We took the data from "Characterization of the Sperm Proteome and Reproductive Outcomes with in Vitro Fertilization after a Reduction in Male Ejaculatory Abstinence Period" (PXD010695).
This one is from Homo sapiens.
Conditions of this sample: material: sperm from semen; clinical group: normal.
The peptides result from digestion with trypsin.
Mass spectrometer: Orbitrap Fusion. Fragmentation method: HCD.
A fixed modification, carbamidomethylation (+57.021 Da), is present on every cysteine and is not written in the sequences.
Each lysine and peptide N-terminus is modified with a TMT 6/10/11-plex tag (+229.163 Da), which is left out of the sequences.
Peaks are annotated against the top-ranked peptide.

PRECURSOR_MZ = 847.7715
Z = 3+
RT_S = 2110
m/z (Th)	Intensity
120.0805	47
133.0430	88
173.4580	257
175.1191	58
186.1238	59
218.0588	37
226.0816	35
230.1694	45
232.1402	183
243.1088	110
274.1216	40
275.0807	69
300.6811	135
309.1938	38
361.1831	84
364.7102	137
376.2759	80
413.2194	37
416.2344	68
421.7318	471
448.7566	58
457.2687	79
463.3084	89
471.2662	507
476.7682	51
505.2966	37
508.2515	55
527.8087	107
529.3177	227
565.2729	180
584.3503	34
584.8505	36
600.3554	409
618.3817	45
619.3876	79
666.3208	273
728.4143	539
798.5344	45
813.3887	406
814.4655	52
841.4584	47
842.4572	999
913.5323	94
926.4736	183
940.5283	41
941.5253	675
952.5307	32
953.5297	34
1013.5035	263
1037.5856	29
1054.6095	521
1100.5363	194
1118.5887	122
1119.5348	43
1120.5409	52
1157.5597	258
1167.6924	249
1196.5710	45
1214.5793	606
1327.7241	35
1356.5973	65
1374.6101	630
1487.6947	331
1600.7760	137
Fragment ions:
120.0805	immonium F
133.0430	immonium C(cam)
175.1191	y1
218.0588	internal CG
230.1694	cleaved tag
232.1402	y2
243.1088	internal QN
274.1216	internal LC
275.0807	internal CGG
361.1831	y3
416.2344	b2
508.2515	y4
529.3177	b3
565.2729	y5
600.3554	b4
666.3208	y6
728.4143	b5
813.3887	y7
814.4655	a6
842.4572	b6
913.5323	a7
926.4736	y8
941.5253	b7
1013.5035	y9
1037.5856	b8-17
1054.6095	b8
1100.5363	y10
1157.5597	y11
1167.6924	b9
1196.5710	y12-18
1214.5793	y12
1327.7241	b10
1356.5973	y13-18
1374.6101	y13
1487.6947	y14
1600.7760	y15
Proposed peptide: ADLAQNVLLCGGSSLFTGFEGR
Certainty: very strong, 99%
Modified residues: only the fixed ones
Formula: C108[13C]4H178N29[15N]O35S
Calculated mass: 2540.2896 Da
Mass error: +1.2 ppm
Organism: Homo sapiens
Observed mass: 2540.293 Da